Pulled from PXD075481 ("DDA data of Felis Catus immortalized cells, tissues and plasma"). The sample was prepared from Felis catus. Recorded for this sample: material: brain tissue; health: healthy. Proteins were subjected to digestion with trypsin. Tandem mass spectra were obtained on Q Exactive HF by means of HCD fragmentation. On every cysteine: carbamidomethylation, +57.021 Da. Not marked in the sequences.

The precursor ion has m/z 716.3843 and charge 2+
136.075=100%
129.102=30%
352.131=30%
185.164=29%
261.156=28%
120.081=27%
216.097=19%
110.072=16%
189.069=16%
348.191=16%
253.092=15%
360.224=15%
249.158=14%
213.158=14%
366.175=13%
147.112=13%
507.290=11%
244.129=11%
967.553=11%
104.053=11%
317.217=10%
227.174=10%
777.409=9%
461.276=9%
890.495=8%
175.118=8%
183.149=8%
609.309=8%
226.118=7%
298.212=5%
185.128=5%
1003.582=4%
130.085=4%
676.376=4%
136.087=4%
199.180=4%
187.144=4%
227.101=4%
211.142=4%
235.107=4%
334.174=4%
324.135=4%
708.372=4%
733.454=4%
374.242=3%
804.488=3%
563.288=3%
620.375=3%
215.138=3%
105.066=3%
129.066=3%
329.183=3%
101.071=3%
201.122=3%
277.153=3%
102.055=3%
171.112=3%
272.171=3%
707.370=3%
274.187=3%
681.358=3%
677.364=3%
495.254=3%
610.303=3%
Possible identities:
- MGYIYALLFVNK | 0.99
Theoretical neutral mass: 1430.7632 Da; Precursor mass error: -6.4 ppm; Matched intensity: 63%; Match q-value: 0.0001; Organism: Felis catus; Observed mass: 1430.754 Da; Residues the ladder does not order: M1-G2
Fragment annotation:
104.053 imm(M)
120.081 imm(F)
129.102 y1-H2O+
130.085 y1-NH3+
136.075 imm(Y)
147.112 y1+
185.128 AL internal
189.069 b2+
199.180 LL-CO internal
227.174 LL internal
235.107 YA internal
244.129 y2-NH3+
249.158 YI-CO internal
261.156 y2+
277.153 YI internal
298.212 ALL internal
324.135 a3+
334.174 GYI internal
348.191 IYA internal
352.131 b3+
360.224 y3+
374.242 LLF internal
461.276 IYAL internal
507.290 y4+
620.375 y5+
707.370 precursor-H2O++
733.454 y6+
804.488 y7+
967.553 y8+